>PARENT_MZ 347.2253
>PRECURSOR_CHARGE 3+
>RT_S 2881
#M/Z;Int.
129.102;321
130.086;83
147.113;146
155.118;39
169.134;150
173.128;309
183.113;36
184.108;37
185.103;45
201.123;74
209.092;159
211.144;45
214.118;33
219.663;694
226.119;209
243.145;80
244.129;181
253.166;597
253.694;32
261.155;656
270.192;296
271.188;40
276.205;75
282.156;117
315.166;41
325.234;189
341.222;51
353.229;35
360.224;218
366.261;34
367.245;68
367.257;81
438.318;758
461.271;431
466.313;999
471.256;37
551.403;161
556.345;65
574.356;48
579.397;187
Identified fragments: y1 +K at 147.113 | y2 +N at 261.155 | y3 +V at 360.224 | y4 +T at 461.271 | y5 +L at 574.356 | b2 +IR at 270.192 | b3 +P at 367.245 | b4 +V at 466.313 | b5 +L at 579.397 | y1-H2O at 129.102 | y1-NH3 at 130.086 | y2-H2O at 243.145 | y2-NH3 at 244.129 | y5-H2O at 556.345 | b2-NH3 at 253.166 | a4 at 438.318 | a5 at 551.403 | parent-H2O^3+ at 341.222 | int TV-CO at 173.128 | int TV-H2O at 183.113 | int TV at 201.123 | int VN at 214.118 | int TVN at 315.166 | int RPV at 353.229
Putative peptide: IRPVLTVNK - 99%
Calculated monoisotopic mass: 1038.6550 Da; Mass error: -0.9 ppm; Bond coverage: 7 of 8; Protein: Elongation factor Tu, chloroplastic (CHLRE_12g516200v5, A8JHX9); Protein's organism: Chlamydomonas reinhardtii; Measured neutral mass: 1038.654 Da; Residues whose order the peaks leave open: I1-R2

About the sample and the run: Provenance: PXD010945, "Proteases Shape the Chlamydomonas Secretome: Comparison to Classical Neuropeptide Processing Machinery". This one is from Chlamydomonas reinhardtii. Digestion of the proteins employed trypsin. Spectra from Orbitrap Fusion.